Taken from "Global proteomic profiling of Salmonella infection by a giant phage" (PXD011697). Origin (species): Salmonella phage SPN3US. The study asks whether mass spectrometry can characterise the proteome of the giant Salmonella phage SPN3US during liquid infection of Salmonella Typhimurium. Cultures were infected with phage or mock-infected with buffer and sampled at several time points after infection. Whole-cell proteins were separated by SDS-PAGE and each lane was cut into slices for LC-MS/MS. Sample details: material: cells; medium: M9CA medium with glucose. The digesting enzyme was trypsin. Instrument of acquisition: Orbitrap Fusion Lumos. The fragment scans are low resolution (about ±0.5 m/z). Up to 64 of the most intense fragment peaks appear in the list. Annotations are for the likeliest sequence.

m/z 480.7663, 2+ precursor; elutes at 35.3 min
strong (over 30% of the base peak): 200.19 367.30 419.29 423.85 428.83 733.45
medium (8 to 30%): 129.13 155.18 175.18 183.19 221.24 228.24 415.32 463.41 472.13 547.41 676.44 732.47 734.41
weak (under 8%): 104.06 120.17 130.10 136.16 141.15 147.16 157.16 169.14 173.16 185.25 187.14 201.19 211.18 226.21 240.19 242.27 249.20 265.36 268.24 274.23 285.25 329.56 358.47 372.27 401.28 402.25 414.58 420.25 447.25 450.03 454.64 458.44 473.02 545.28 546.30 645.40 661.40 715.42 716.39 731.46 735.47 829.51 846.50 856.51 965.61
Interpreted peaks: 120.17 = F immonium; 157.16 = y1-H2O; 175.18 = y1; 200.19 = a2; 211.18 = b2-NH3; 228.24 = b2; 268.24 = b3-NH3; 274.23 = y4(2+); 285.25 = b3; 367.30 = y6(2+); 401.28 = y3-H2O; 402.25 = y3-NH3; 419.29 = y3; 420.25 = y3 iso1; 423.85 = y7(2+); 472.13 = prec-H2O(2+); 547.41 = y4; 676.44 = y5; 715.42 = y6-H2O; 716.39 = y6-NH3; 733.45 = y6; 734.41 = y6 iso1; 829.51 = y7-NH3; 846.50 = y7
Best hit: NLGEKPFR
How sure: 99%
Alternative assignments: none
Molecular formula: C43H69N13O12; Calculated monoisotopic mass: 959.5189 Da; Intensity explained: 65%; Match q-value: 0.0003; Precursor neutral mass: 959.518 Da; Stretches of unproven order: P6-F7